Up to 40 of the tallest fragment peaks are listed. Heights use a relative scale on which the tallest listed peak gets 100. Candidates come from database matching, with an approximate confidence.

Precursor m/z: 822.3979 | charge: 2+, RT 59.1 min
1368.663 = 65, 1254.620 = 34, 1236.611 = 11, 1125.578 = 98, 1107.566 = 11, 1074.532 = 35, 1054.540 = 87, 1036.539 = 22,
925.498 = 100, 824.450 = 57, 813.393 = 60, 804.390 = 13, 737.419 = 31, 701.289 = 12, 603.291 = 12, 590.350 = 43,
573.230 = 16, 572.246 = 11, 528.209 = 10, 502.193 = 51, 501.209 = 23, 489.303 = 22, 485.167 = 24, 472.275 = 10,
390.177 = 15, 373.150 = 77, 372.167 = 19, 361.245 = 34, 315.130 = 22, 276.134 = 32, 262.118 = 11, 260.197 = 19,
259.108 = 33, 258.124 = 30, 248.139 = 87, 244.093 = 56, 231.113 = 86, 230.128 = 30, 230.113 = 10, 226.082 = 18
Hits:
#1 QFNEAETSFTQTLK - 0.99
Formula: C72H110N18O26
Mass error: -1.6 ppm
Explained intensity: 85%
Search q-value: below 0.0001
Protein: Glycosyltransferase, putative (EHI_085980, C4M353)
Protein's organism: Entamoeba histolytica
Neutral mass: 1642.781 Da
Interpreted peaks: internal-NE-H2O (226.082), internal-TQ (230.113), internal-NE (244.093), a2 (248.139), b2-H2O (258.124), b2-NH3 (259.108), y2 (260.197), internal-FN (262.118), b2 (276.134), internal-NEA (315.130), y3 (361.245), b3-H2O (372.167), b3-NH3 (373.150), b3 (390.177), y4-NH3 (472.275), y4 (489.303), b4-H2O (501.209), b4-NH3 (502.193), b5-H2O (572.246), b5-NH3 (573.230), y5 (590.350), b6-H2O (701.289), y6 (737.419), p-H2O(2+) (813.393), y7 (824.450), y8 (925.498), y9-H2O (1036.539), y9 (1054.540), y10-H2O (1107.566), y10 (1125.578), y11-H2O (1236.611), y11 (1254.620), y12 (1368.663)

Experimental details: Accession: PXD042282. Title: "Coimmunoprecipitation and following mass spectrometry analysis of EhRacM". The sample under study is from Entamoeba histolytica HM-1:IMSS. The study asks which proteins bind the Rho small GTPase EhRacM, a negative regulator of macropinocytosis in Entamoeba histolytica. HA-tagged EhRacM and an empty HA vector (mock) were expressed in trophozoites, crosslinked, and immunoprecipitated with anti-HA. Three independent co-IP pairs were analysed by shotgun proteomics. Conditions of this sample: strain: HM-1:IMSS; material: trophozoites; genotype: HA-EhRacM overexpression; treatment: DSP crosslinking; medium: BIS medium; extract: anti-HA co-immunoprecipitation eluate. Digestion enzyme: trypsin. What were the spectra measured on? Orbitrap Fusion Lumos.